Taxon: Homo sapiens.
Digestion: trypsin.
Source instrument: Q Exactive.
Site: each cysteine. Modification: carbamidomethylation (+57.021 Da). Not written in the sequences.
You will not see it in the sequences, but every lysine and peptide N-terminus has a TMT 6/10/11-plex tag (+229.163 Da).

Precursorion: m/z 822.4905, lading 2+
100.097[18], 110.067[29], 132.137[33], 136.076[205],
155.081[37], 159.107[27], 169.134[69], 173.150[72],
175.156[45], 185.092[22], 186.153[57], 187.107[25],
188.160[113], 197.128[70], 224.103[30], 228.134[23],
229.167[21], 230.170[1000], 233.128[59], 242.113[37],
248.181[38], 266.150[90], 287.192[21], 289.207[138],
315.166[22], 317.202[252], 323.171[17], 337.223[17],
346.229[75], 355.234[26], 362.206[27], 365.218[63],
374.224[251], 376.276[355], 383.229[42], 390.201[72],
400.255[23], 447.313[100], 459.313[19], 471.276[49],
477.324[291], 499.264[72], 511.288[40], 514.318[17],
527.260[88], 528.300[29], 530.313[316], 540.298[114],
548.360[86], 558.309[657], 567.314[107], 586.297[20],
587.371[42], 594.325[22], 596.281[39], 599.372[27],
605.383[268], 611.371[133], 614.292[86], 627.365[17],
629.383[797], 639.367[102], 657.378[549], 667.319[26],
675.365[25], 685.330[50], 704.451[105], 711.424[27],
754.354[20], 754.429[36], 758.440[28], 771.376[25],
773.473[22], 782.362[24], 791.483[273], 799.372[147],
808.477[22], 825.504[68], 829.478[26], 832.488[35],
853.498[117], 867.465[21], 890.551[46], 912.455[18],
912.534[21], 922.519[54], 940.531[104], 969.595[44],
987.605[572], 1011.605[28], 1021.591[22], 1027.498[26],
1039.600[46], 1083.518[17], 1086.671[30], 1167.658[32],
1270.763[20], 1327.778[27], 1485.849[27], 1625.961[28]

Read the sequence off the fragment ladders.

The 2+ precursor at m/z 822.4905 corresponds to a neutral mass of 1642.966 Da.

From a start of water plus a proton (19.018), the y ions read from the C-terminal end:
y1 376.276: +357.258 = K(+229.16)
y2 477.324: +101.048 = T
y3 605.383: +128.059 = Q
y4 704.451: +99.068 = V
y5 791.483: +87.032 = S
y6 890.551: +99.068 = V
y7 987.605: +97.054 = P
y8 1086.671: +99.066 = V
y10 1270.763: +184.092 = perhaps P + S (order unknown)
y11 1327.778: +57.015 = G
Gap from the last y ion to MH+: 316.20 = S with the terminal +229.16

Reading the b ions from the N-terminus, with a proton (1.007) as the start:
b1 317.202: +316.195 = S with the terminal +229.16
b2 374.224: +57.022 = G
b3 471.276: +97.052 = P
b4 558.309: +87.033 = S
b5 657.378: +99.069 = V
b6 754.429: +97.051 = P
b7 853.498: +99.069 = V
b8 940.531: +87.033 = S
b9 1039.600: +99.069 = V
b10 1167.658: +128.058 = Q
(MH+ - H2O) less the final b ion: 458.31 = perhaps K(+229.16) + T (order unknown)

Sequence matched: SGPSVPVSVQTK (theoretical mass 1642.966 Da).

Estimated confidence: 99%
Identified fragments:
376.276 → y1 +K
477.324 → y2 +T
605.383 → y3 +Q
704.451 → y4 +V
791.483 → y5 +S
890.551 → y6 +V
987.605 → y7 +P
1086.671 → y8 +V
1270.763 → y10 +PS
1327.778 → y11 +G
317.202 → b1 +S
374.224 → b2 +G
471.276 → b3 +P
558.309 → b4 +S
657.378 → b5 +V
754.429 → b6 +P
853.498 → b7 +V
940.531 → b8 +S
1039.600 → b9 +V
1167.658 → b10 +Q
459.313 → y2-H2O
587.371 → y3-H2O
773.473 → y5-H2O
969.595 → y7-H2O
627.365 → y10-NH3²⁺
540.298 → b4-H2O
639.367 → b5-H2O
922.519 → b8-H2O
1021.591 → b9-H2O
289.207 → a1
346.229 → a2
530.313 → a4
629.383 → a5
825.504 → a7
912.534 → a8
1011.605 → a9
155.081 → GP internal
169.134 → VP-CO internal
185.092 → PS internal
187.107 → SV internal
197.128 → VP internal
224.103 → GPS-H2O internal
228.134 → VQ internal
242.113 → GPS internal
315.166 → SVQ internal
383.229 → SVPV internal
511.288 → PVSVQ internal
567.314 → PSVPVS internal
230.170 → intact tag